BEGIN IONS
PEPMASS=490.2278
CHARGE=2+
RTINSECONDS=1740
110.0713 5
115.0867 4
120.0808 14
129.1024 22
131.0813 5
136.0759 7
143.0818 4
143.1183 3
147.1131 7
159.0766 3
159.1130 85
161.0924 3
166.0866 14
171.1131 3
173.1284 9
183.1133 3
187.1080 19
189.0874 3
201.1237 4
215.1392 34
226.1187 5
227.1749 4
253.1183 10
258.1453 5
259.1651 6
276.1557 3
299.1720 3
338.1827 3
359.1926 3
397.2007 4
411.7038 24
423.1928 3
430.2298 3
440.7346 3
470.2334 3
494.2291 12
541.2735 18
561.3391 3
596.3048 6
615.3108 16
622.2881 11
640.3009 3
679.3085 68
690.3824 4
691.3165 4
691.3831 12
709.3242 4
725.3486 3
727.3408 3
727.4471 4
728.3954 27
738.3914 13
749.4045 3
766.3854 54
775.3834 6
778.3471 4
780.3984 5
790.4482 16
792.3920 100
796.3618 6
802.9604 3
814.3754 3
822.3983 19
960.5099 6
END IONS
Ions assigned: imm(H) (110.0713) | imm(F) (120.0808) | y1+ (166.0866) | a2+ (173.1284) | b2-H2O+ (183.1133) | b2+ (201.1237) | y2+ (253.1183) | b3+ (338.1827) | b6-H2O+ (622.2881) | b6+ (640.3009) | b7-H2O+ (709.3242) | b7+ (727.3408) | b8-H2O+ (796.3618) | b8+ (814.3754)
Top hit: SIHSQSSSF
Assignment confidence: 90%
Modifications: none
Elemental formula: C41H62N12O16
Monoisotopic mass: 978.4407 Da
Matched intensity: 12%
Bond coverage: 5 of 8
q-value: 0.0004
Precursor neutral mass: 978.441 Da
Order not shown by the fragments: S1-I2, S4-S6

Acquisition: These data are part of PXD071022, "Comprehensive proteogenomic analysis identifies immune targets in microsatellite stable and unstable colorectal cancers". Source organism: Homo sapiens. Data were acquired on peptides that had not been treated with a protease. The data come from Orbitrap Ascend.